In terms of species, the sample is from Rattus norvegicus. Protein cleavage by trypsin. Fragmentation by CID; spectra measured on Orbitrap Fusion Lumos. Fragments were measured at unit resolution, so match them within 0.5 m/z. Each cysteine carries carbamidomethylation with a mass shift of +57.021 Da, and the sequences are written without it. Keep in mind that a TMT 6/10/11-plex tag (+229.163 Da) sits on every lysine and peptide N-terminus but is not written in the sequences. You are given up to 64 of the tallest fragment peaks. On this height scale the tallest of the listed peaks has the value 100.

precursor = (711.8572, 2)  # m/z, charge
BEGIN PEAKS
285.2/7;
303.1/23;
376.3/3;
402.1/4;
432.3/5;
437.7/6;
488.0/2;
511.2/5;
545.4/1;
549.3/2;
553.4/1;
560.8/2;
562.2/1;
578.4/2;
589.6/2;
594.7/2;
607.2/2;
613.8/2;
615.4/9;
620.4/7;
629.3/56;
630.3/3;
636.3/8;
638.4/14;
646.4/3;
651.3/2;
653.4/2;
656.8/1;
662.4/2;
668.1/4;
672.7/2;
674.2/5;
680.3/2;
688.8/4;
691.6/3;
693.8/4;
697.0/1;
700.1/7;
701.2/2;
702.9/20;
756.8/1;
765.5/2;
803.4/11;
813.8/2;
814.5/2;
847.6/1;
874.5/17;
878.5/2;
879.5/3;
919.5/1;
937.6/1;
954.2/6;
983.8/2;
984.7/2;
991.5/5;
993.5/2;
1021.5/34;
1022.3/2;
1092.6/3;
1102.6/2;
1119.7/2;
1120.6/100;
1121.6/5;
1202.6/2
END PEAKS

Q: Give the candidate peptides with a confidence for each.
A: SDLEEAFVHF
How sure: 99%

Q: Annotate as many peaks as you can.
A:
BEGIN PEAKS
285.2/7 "y2-18";
303.1/23 "y2";
376.3/3 "n/a";
402.1/4 "y3";
432.3/5 "b2";
437.7/6 "n/a";
488.0/2 "n/a";
511.2/5 "n/a";
545.4/1 "n/a";
549.3/2 "y4";
553.4/1 "n/a";
560.8/2 "n/a";
562.2/1 "n/a";
578.4/2 "n/a";
589.6/2 "n/a";
594.7/2 "n/a";
607.2/2 "n/a";
613.8/2 "n/a";
615.4/9 "n/a";
620.4/7 "y5";
629.3/56 "b9^2";
630.3/3 "n/a";
636.3/8 "n/a";
638.4/14 "n/a";
646.4/3 "a4";
651.3/2 "n/a";
653.4/2 "n/a";
656.8/1 "n/a";
662.4/2 "n/a";
668.1/4 "n/a";
672.7/2 "n/a";
674.2/5 "b4";
680.3/2 "n/a";
688.8/4 "n/a";
691.6/3 "n/a";
693.8/4 "n/a";
697.0/1 "n/a";
700.1/7 "n/a";
701.2/2 "n/a";
702.9/20 "precursor-18^2";
756.8/1 "n/a";
765.5/2 "n/a";
803.4/11 "b5";
813.8/2 "n/a";
814.5/2 "n/a";
847.6/1 "n/a";
874.5/17 "b6";
878.5/2 "n/a";
879.5/3 "n/a";
919.5/1 "n/a";
937.6/1 "n/a";
954.2/6 "n/a";
983.8/2 "n/a";
984.7/2 "n/a";
991.5/5 "y8";
993.5/2 "n/a";
1021.5/34 "b7";
1022.3/2 "n/a";
1092.6/3 "a8";
1102.6/2 "n/a";
1119.7/2 "n/a";
1120.6/100 "b8";
1121.6/5 "b8 iso1";
1202.6/2 "n/a"
END PEAKS